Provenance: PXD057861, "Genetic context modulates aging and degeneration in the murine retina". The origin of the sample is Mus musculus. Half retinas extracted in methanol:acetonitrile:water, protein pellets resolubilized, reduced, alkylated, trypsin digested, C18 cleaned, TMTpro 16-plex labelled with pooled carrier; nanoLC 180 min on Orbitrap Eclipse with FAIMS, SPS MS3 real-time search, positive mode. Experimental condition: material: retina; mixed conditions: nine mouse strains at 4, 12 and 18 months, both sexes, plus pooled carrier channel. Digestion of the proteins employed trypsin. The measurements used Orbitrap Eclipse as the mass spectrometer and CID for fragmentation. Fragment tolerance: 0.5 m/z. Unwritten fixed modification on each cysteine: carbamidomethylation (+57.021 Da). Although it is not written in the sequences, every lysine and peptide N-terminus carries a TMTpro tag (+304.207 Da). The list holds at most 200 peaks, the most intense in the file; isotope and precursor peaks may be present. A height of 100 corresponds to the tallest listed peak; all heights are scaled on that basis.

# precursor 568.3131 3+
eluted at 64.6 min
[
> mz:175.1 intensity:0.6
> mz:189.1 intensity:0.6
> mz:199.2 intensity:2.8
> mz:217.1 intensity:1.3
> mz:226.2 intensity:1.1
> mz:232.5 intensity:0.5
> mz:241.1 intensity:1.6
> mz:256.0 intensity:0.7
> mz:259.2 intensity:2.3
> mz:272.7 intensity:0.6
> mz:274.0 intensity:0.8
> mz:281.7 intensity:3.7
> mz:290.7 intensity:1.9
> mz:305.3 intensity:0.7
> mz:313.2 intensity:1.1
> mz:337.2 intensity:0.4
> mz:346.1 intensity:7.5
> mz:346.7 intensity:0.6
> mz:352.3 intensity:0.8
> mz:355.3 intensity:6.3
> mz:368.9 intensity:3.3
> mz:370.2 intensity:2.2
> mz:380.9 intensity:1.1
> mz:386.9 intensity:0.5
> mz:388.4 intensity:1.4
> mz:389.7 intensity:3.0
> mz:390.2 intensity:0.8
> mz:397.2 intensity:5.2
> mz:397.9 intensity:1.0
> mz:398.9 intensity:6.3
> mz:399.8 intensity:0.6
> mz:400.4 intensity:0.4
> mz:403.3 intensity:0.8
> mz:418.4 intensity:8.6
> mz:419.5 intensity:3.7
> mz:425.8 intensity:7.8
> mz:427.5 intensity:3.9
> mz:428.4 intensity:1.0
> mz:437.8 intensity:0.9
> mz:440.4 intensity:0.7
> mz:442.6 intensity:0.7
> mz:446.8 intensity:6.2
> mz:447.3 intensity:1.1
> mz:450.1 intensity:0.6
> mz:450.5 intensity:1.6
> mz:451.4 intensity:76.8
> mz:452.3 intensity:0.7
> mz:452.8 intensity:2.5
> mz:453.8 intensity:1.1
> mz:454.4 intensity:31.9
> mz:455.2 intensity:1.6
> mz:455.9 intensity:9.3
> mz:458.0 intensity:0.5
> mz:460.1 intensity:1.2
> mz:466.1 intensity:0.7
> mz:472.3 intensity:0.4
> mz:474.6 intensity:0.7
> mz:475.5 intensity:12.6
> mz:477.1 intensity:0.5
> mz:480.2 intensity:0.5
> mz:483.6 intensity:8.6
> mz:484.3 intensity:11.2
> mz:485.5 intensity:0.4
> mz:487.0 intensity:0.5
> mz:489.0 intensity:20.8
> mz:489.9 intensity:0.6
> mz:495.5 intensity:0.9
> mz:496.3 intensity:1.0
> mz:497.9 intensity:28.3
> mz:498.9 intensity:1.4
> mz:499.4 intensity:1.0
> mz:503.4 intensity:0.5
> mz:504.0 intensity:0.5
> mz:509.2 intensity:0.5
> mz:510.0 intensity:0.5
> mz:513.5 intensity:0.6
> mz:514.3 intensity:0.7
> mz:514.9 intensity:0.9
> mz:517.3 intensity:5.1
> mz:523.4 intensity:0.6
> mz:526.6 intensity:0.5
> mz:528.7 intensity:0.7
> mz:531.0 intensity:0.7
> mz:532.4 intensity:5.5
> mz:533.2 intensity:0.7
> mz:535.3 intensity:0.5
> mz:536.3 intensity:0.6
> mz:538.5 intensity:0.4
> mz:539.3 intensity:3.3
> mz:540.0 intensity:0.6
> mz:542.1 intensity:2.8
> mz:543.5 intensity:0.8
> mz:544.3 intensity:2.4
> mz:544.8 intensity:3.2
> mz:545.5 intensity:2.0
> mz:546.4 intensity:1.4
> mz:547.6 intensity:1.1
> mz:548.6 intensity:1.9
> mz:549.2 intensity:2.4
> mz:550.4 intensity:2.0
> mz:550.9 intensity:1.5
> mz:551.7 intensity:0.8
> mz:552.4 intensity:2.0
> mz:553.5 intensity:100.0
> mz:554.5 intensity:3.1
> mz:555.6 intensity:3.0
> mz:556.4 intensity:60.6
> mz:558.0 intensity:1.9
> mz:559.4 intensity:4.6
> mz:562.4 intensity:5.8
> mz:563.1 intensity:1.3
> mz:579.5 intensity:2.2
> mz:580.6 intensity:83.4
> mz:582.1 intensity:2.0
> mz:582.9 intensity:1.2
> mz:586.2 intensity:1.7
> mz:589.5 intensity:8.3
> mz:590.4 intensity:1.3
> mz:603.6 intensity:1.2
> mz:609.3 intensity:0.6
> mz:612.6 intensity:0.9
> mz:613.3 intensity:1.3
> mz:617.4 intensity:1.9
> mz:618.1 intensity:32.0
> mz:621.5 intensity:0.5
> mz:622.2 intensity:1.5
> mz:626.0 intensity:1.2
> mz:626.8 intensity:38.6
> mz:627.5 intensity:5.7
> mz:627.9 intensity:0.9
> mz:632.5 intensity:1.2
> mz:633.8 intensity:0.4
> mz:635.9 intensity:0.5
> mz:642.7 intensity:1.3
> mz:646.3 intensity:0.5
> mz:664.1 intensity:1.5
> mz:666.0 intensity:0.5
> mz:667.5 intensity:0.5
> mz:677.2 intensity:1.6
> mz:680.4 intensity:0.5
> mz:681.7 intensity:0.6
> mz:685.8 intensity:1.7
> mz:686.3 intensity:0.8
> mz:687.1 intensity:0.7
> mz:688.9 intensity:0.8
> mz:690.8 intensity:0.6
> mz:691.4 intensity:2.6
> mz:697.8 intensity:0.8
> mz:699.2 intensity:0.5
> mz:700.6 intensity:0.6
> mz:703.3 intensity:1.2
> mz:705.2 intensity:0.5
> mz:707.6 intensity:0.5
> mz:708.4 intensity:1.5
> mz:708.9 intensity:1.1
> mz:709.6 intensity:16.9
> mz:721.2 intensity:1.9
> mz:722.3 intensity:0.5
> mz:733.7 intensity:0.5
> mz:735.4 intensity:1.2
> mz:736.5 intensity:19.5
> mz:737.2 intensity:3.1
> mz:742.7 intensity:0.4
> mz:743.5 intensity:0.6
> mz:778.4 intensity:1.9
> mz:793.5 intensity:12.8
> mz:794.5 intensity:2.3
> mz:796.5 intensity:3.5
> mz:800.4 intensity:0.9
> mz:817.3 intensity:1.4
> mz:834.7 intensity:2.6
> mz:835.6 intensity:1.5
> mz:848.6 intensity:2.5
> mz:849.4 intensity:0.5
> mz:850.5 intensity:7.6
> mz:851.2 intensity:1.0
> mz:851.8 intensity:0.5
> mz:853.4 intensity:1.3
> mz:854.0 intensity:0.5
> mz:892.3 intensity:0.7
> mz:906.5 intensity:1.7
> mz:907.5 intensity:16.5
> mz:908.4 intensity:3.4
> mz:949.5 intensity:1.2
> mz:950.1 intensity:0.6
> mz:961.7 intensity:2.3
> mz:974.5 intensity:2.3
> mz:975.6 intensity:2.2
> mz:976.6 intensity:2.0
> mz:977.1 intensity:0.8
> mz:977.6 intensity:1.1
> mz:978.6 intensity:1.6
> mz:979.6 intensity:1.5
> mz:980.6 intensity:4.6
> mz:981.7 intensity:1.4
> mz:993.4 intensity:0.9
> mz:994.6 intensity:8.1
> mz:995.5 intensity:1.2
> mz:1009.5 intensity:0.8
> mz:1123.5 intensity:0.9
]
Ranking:
#1 NLGFGGGSEEK - 0.99
Modified residues: only the fixed ones; Molecular formula: C62[13C]14H121N15[15N]4O24; Explained intensity: 65%; Cleavages seen: 9 of 10; Measured neutral mass: 1701.917 Da; Order not shown by the fragments: N1-L2
Ion assignments: 553.5 b9-H2O²⁺ | 580.6 y2 | 451.4 y1 | 626.8 b10²⁺ | 618.1 b10-H2O²⁺ | 454.4 b7²⁺ | 497.9 b8²⁺ | 489.0 b8-H2O²⁺ | 736.5 b4 | 709.6 y3 | 907.5 b7 | 793.5 b5 | 475.5 y7-H2O²⁺ | 484.3 y7²⁺ | 455.9 y6²⁺ | 418.4 y5-H2O²⁺ | 589.5 b3 | 994.6 b8 | 425.8 b6²⁺ | 850.5 b6 | 355.3 y3²⁺ | 532.4 b2 | 427.5 y5²⁺ | 796.5 y4 | 908.4 b7 isotope | 691.4 y3-H2O | 794.5 b5 isotope | 590.4 b3 isotope | 995.5 b8 isotope | 452.3 y1 isotope | 533.2 b2 isotope